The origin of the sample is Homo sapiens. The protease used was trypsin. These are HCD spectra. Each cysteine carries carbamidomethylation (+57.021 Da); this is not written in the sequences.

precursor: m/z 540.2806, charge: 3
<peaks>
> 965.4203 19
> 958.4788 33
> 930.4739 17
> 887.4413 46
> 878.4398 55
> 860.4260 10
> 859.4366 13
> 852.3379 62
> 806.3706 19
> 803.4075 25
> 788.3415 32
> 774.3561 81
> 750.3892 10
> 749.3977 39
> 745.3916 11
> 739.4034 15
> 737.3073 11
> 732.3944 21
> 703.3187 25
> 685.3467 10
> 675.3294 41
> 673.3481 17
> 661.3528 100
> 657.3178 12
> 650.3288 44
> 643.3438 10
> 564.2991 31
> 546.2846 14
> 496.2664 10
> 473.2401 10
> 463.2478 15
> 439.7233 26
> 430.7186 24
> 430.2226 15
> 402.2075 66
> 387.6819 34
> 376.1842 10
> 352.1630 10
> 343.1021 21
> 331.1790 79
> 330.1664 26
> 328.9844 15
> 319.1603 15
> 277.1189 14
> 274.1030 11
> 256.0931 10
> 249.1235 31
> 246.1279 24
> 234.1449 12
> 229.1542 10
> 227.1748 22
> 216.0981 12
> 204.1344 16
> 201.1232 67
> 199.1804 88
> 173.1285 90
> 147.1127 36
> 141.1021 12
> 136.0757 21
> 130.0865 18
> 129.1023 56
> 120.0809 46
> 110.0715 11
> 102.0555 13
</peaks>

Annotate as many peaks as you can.
imm. E 102.06, y1-H2O 129.10, y1-NH3 130.09, y1 147.11, y2 234.14, a2 246.13, y6(2+) 331.18, b6(2+) 352.16, b7(2+) 387.68, y4 463.25, y5-H2O 546.28, y5 564.30, y6-H2O 643.34, y6 661.35, b6 703.32, y7 732.39, b7 774.36, b8 887.44, b9 958.48

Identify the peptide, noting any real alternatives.
1) CISRGEALAPTTQSK	0.99